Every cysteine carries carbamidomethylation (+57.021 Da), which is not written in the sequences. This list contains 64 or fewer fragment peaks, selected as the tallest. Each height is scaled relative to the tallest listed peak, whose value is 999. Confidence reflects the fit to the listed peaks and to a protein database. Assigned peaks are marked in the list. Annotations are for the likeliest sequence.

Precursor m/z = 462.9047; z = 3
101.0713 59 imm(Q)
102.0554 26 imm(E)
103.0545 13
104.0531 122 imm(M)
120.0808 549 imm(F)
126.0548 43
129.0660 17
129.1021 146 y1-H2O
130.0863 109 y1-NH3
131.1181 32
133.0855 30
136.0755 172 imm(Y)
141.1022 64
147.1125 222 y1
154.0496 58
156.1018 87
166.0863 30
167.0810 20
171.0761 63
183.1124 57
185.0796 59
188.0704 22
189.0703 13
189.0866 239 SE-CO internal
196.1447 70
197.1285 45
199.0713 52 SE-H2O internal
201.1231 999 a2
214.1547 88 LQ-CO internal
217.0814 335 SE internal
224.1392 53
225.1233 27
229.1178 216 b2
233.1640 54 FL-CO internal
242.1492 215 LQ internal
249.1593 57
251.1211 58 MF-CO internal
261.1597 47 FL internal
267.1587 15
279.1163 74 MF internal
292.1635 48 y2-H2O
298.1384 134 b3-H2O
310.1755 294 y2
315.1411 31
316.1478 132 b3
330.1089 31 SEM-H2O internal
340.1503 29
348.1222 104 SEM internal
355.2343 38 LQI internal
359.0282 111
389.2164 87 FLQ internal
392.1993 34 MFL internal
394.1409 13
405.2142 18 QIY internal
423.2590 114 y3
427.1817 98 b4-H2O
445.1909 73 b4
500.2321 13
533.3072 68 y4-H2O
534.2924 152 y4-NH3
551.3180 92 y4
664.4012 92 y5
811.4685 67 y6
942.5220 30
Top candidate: DISEMFLQIYK
Probability: 0.99
Modifications: none
Elemental formula: C64H99N13O19S
Mass error: +1.6 ppm
Intensity explained: 83%
Protein: Mucin-1 (MUC1, P15941)
Neutral mass: 1385.692 Da
Residues the ladder does not order: D1-I2

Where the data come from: Sample from Homo sapiens. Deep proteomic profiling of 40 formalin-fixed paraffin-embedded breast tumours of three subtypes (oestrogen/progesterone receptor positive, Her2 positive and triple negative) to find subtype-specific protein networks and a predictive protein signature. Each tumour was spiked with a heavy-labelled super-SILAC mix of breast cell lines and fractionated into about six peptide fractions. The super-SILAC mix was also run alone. Sample details: material: breast tumour tissue (FFPE) spiked with super-SILAC mix. Protease for the digest: trypsin. Note that fragmentation was by HCD.